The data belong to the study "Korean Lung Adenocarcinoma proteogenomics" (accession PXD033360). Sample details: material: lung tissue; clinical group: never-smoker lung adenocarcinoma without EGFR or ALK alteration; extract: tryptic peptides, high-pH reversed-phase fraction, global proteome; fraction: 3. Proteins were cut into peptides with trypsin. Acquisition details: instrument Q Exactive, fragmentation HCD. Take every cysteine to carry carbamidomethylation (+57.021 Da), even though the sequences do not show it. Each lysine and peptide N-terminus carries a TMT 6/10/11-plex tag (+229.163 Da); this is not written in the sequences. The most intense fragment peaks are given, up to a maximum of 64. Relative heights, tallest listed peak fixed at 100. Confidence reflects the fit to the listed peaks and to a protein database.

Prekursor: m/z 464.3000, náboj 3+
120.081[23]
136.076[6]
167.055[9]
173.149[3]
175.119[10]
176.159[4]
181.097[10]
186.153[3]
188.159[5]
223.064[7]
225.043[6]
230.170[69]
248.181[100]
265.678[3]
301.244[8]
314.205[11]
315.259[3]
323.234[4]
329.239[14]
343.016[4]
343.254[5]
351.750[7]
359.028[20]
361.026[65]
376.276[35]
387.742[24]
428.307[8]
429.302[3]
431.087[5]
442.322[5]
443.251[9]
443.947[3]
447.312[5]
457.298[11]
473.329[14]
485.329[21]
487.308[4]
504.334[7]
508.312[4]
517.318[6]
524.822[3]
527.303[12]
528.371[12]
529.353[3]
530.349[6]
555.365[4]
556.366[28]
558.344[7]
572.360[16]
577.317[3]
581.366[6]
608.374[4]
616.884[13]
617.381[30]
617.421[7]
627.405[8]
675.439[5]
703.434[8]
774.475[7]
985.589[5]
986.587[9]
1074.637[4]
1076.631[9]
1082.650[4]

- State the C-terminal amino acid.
  K, lysine.

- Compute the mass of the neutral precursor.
  From (m/z − 1.00728) × 3 we get 1389.878 Da.

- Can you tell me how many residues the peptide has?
  It has 7 residues.

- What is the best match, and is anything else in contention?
  LRQFLQK (confidence 0.90)

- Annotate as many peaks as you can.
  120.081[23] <Imm-F>
136.076[6] <?>
167.055[9] <?>
173.149[3] <?>
175.119[10] <?>
176.159[4] <?>
181.097[10] <?>
186.153[3] <?>
188.159[5] <?>
223.064[7] <?>
225.043[6] <?>
230.170[69] <tag ion>
248.181[100] <?>
265.678[3] <?>
301.244[8] <?>
314.205[11] <b3^2+>
315.259[3] <a1>
323.234[4] <?>
329.239[14] <?>
343.016[4] <?>
343.254[5] <b1>
351.750[7] <?>
359.028[20] <?>
361.026[65] <?>
376.276[35] <y1>
387.742[24] <b4^2+>
428.307[8] <?>
429.302[3] <?>
431.087[5] <?>
442.322[5] <?>
443.251[9] <?>
443.947[3] <?>
447.312[5] <?>
457.298[11] <?>
473.329[14] <?>
485.329[21] <?>
487.308[4] <y2-NH3>
504.334[7] <y2>
508.312[4] <b6^2+>
517.318[6] <?>
524.822[3] <y6^2+>
527.303[12] <?>
528.371[12] <?>
529.353[3] <?>
530.349[6] <?>
555.365[4] <?>
556.366[28] <?>
558.344[7] <?>
572.360[16] <?>
577.317[3] <?>
581.366[6] <?>
608.374[4] <?>
616.884[13] <?>
617.381[30] <?>
617.421[7] <y3>
627.405[8] <b3>
675.439[5] <?>
703.434[8] <?>
774.475[7] <b4>
985.589[5] <?>
986.587[9] <?>
1074.637[4] <?>
1076.631[9] <?>
1082.650[4] <?>

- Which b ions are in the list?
  b1, b3, b4 and b6.